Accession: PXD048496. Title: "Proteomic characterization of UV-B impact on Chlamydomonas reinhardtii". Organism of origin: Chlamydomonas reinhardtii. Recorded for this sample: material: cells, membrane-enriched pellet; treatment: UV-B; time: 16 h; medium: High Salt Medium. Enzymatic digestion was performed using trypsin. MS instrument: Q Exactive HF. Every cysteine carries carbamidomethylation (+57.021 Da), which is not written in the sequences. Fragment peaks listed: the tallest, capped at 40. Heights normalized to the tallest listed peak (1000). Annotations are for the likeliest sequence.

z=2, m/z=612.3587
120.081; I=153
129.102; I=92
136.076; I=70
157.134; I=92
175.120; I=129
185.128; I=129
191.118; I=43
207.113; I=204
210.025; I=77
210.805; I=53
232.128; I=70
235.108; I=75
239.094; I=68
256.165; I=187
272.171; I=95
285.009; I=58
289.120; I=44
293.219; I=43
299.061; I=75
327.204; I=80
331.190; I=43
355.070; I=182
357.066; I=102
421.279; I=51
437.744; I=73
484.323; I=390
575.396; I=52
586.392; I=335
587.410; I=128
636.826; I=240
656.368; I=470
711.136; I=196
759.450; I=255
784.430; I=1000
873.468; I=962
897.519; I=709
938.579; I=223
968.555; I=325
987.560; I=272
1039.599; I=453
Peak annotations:
* 784.430 = y7
* 897.519 = y8
* 656.368 = y6
* 1039.599 = y10
* 484.323 = y4
* 968.555 = y9
* 256.165 = b3
* 175.120 = y1
* 185.128 = b2
* 272.171 = y2
* 157.134 = a2
* 327.204 = b4
Best candidate: ALAALQGDVLPR
Confidence: firm, 99%
Mods: none; Formula: C54H94N16O16; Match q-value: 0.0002; Neutral mass: 1222.703 Da